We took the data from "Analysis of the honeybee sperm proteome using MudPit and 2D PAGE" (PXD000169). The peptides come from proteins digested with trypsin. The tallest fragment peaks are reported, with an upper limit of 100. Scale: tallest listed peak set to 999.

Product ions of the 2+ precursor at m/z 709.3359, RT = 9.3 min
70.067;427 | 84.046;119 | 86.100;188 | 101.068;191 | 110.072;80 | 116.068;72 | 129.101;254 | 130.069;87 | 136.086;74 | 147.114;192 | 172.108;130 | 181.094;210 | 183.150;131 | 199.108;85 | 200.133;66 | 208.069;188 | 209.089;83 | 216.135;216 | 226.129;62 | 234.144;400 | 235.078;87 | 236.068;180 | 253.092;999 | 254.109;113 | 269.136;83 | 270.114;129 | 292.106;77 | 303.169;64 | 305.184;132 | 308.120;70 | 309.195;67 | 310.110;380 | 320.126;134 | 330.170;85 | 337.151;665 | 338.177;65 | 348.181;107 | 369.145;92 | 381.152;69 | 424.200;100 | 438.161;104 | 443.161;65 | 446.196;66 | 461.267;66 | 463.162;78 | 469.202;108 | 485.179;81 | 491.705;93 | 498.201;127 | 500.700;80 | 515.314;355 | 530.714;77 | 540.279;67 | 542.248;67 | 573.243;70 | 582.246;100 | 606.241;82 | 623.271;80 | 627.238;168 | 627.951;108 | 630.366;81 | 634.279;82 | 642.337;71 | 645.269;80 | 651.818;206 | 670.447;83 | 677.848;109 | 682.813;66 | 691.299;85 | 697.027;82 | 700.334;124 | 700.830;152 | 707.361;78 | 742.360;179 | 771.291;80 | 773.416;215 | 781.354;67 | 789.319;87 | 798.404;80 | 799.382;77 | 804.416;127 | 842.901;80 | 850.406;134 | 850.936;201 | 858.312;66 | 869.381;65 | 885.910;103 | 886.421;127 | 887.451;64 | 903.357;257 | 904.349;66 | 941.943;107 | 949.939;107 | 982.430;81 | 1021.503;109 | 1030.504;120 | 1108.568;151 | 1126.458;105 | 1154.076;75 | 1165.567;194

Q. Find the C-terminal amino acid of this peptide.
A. The residue is lysine (K).

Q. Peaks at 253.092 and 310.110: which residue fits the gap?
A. Observed difference: 57.018. Matching residue: glycine (G). Residue mass: 57.021.

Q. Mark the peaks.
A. 147.114 [y(1)] | 234.144 [y(2)] | 305.184 [y(3)] | 515.314 [y(5)] | 773.416 [y(8)] | 1021.503 [y(10)] | 1108.568 [y(11)] | 1165.567 [y(12)] | 651.818 [y(13)(2+)] | 253.092 [b(2)] | 310.110 [b(3)] | 498.201 [b(5)] | 645.269 [b(6)] | 789.319 [b(8)] | 903.357 [b(9)] | 500.700 [b(10)(2+)] | 129.101 [y(1)-H2O] | 216.135 [y(2)-H2O] | 235.078 [b(2)-H2O] | 292.106 [b(3)-H2O] | 627.238 [b(6)-H2O] | 771.291 [b(8)-H2O] | 443.161 [b(9)-H2O(2+)] | 982.430 [b(10)-H2O] | 491.705 [b(10)-H2O(2+)] | 700.334 [precursor-H2O(2+)] | 700.830 [precursor-NH3(2+)] | 70.067 [imm P] | 110.072 [imm H] | 904.349 [b(9) M+1]

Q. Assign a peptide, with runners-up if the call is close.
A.
#1 DHGSTFSGNPLASK: firm, 99%

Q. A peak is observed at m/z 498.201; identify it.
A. The m/z 498.201 peak is b(5), meaning the first 5 residues (DHGST), charge 1+.

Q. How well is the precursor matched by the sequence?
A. A theoretical m/z of 709.3390 puts the error at -4.3 ppm.